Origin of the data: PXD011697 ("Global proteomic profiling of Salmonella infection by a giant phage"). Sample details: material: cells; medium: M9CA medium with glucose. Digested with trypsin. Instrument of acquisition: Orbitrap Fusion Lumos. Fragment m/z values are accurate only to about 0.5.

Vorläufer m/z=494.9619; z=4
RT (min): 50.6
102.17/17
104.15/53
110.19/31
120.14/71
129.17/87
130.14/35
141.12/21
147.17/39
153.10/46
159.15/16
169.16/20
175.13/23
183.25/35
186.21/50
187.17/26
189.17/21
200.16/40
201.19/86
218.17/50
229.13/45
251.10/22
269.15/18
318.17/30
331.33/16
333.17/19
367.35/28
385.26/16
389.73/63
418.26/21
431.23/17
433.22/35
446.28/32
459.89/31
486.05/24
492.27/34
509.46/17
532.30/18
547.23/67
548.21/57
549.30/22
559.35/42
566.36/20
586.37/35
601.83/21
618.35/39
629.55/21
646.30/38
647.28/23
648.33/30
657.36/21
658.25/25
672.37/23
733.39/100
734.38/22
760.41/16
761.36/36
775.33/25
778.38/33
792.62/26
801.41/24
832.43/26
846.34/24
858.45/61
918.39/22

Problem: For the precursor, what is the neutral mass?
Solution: 1975.818 Da = 4 × (m/z − 1.00728).

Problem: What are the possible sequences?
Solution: PMFGDNGSGMHC[+57.0215]HMSLAK (99%)

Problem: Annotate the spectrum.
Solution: 147.17 = y1 +K | 218.17 = y2 +A | 331.33 = y3 +L | 418.26 = y4 +S | 549.30 = y5 +M | 846.34 = y7 +C[+57.0215]H | 492.27 = y8++ +H | 586.37 = y10++ +GM | 658.25 = y12++ +GS | 801.41 = y15++ +GDN | 229.13 = b2 +PM | 433.22 = b4 +FG | 566.36 = b11++ | 646.30 = b12++ +C[+57.0215] | 129.17 = y1-H2O | 200.16 = y2-H2O | 532.30 = y5-NH3 | 201.19 = a2 or y2-NH3 | 104.15 = M immonium | 110.19 = H immonium | 120.14 = F immonium

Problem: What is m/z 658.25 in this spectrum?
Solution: At m/z 658.25: y12++, corresponding to the last 12 residues (GSGMHCHMSLAK), charge 2+.